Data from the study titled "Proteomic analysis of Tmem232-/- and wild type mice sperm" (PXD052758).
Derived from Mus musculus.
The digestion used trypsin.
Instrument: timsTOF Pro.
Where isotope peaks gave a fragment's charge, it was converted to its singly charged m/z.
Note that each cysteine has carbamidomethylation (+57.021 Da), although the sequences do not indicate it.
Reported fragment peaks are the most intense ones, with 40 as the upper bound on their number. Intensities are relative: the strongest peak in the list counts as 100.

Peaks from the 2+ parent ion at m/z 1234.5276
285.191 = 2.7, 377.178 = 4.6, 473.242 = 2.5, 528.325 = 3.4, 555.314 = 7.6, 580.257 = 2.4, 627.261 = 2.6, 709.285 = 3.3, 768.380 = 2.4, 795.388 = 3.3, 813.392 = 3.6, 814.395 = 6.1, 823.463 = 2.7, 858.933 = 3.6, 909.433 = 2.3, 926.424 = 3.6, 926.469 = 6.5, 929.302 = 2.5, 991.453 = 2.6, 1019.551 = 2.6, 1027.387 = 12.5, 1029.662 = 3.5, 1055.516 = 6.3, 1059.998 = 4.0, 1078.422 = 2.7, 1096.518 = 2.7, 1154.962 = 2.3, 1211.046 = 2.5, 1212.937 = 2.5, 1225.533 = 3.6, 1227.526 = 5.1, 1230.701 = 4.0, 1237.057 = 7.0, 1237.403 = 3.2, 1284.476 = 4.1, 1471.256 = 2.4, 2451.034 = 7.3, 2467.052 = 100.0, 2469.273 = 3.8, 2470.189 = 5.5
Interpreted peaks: 1027.39 -> y9; 555.31 -> b5; 926.47 -> b8; 1055.52 -> b9; 377.18 -> y3; 1284.48 -> y11; 1225.53 -> precursor-H2O++; 813.39 -> b7; 795.39 -> b7-H2O; 285.19 -> a3; 1078.42 -> y18++; 909.43 -> b8-NH3
Candidate sequences: {"IAQLEEELEEEQGN[Deamidated]M[Oxidation]EAMSDR": "outside chance, 35%", "IAQLEEELEEEQGN[Deamidated]MEAM[Oxidation]SDR": "outside chance, 20%", "IAQLEEELEEEQGNM[Oxidation]EAMSDR[Deamidated]": "outside chance, 10%", "something else": "outside chance, 35%"}
These differ only in where the modification sits.